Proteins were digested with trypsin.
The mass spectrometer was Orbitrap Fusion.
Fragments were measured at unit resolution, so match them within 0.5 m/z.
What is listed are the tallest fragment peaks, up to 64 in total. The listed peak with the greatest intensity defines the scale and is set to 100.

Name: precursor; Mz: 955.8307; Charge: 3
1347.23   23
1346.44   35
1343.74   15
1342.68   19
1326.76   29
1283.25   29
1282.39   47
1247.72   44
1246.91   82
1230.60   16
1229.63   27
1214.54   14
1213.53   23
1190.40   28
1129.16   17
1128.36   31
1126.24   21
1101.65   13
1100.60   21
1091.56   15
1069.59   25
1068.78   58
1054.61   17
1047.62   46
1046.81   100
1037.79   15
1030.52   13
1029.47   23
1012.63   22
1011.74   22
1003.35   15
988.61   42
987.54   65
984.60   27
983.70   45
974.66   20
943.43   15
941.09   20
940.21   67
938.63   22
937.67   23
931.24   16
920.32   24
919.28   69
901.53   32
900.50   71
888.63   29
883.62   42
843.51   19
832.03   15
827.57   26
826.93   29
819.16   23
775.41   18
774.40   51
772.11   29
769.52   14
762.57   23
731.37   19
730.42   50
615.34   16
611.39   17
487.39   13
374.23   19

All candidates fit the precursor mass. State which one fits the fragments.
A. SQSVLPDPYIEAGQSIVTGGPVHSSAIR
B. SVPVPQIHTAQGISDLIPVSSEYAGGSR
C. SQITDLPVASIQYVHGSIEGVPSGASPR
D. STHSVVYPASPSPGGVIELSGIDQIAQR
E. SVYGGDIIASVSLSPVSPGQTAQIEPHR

D

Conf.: 0.99
Peak annotations:
mz,ion
374.23,y3
487.39,y4
611.39,b6
615.34,y5
730.42,y6
731.37,y6 iso1
762.57,b16^2
774.40,b7
775.41,b7 iso1
819.16,b17^2
826.93,y16^2
843.51,y7
883.62,b18^2
900.50,y8
901.53,y8 iso1
919.28,y18^2
940.21,b19^2
974.66,b20-H2O^2
983.70,b20^2
987.54,y9
988.61,y9 iso1
1029.47,b10
1030.52,b10 iso1
1046.81,y21^2
1068.78,b22^2
1100.60,y10
1101.65,y10 iso1
1126.24,b23^2
1128.36,y22^2
1190.40,b24^2
1213.53,b12
1214.54,b12 iso1
1229.63,y11
1230.60,y11 iso1
1246.91,b25^2
1282.39,b26^2
1342.68,y12
1343.74,y12 iso1
1346.44,b27^2